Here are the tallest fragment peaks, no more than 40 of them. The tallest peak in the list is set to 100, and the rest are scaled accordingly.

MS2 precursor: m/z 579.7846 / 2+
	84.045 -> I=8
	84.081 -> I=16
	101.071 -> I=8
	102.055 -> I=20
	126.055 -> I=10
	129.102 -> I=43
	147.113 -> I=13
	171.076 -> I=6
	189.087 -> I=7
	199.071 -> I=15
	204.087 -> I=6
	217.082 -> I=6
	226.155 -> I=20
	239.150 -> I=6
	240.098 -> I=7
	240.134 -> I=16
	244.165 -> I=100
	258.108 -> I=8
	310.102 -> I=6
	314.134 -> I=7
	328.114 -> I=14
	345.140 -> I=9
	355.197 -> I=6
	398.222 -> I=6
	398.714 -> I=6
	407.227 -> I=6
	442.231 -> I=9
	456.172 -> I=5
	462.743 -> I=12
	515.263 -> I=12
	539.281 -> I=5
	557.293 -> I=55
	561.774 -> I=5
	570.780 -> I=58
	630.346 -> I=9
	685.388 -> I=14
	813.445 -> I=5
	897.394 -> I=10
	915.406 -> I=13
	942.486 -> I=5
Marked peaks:
ion	m/z
imm E-H2O	84.045
imm K-NH3	84.081
imm Q	101.071
a(1)	102.055
y(1)-H2O	129.102
y(1)	147.113
a(2)	189.087
b(2)-H2O	199.071
b(2)	217.082
y(2)-H2O	226.155
int. EQ-H2O	240.098
y(2)	244.165
int. EQ	258.108
int. PSE	314.134
b(3)-H2O	328.114
int. SEQ	345.140
y(3)-H2O	355.197
y(7)-H2O++	398.222
y(7)-NH3++	398.714
y(7)++	407.227
y(4)-H2O	442.231
b(4)-H2O	456.172
y(8)-H2O++	462.743
y(9)++	515.263
y(5)-H2O	539.281
y(5)	557.293
parent-H2O++	570.780
y(6)	685.388
y(7)	813.445
b(8)-H2O	897.394
b(8)	915.406
y(8)	942.486
Assignment: ESEQKPSEPK (very strong)
Formula: C48H79N13O20
Monoisotopic mass: 1157.5564 Da
Precursor error: -1.5 ppm
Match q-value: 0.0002
Protein match: PH domain-containing protein (PLOB_00045890, A0ABN8PMJ3)
Precursor neutral mass: 1157.555 Da
Residues whose order the peaks leave open: P6-E8

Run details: The sample under study is from Porites lobata. Conditions of this sample: material: coral fragment; extract: host S9 post-mitochondrial protein fraction, tryptic digest. Digestion was done with trypsin. Fragment spectra were generated by HCD and measured on Q Exactive.